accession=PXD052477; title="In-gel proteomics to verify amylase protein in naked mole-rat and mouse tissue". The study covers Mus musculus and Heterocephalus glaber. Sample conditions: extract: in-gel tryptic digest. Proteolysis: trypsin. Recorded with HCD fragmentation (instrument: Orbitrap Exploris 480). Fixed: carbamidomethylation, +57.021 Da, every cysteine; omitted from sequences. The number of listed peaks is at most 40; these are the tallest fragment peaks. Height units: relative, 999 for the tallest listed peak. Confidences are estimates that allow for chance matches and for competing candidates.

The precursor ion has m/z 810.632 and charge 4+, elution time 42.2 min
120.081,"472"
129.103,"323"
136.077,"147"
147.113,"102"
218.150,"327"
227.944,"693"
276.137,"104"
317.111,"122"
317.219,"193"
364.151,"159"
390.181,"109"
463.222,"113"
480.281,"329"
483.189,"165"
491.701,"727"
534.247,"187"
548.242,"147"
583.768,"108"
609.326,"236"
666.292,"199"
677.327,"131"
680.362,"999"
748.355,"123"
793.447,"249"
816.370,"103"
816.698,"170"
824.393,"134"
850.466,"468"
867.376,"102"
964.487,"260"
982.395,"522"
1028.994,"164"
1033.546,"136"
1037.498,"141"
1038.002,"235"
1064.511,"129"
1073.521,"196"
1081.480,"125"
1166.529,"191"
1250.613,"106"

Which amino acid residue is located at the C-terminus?
That is lysine (K).

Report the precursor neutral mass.
3238.499 Da = 4 × (m/z − 1.00728).

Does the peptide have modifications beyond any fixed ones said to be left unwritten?
Yes, record oxidation on M1.

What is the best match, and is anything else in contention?
M[+15.9949]KNFESNDLAFSAKENFGDNNGLAEYVAK
Probability correct: 0.99

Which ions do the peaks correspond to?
{"147.113": "y1 +K", "218.150": "y2 +A", "317.219": "y3 +V", "480.281": "y4 +Y", "609.326": "y5 +E", "680.362": "y6 +A", "793.447": "y7 +L", "850.466": "y8 +G", "1250.613": "y12", "1037.498": "y19(2+)", "276.137": "b2 +M[+15.9949]K", "390.181": "b3 +N", "666.292": "b5 +FE", "982.395": "b8 +SND", "491.701": "b8(2+)", "548.242": "b9(2+) +L", "1081.480": "b19(2+)", "129.103": "y1-H2O", "1028.994": "y19-NH3(2+)", "1064.511": "y20-NH3(2+)", "483.189": "b8-NH3(2+)", "317.111": "int(SND)", "364.151": "int(FES)", "463.222": "int(AEYV)", "120.081": "imm(F)", "136.077": "imm(Y)", "1038.002": "y19(2+) 13C"}

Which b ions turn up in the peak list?
b2, b3, b5, b8, b9 and b19.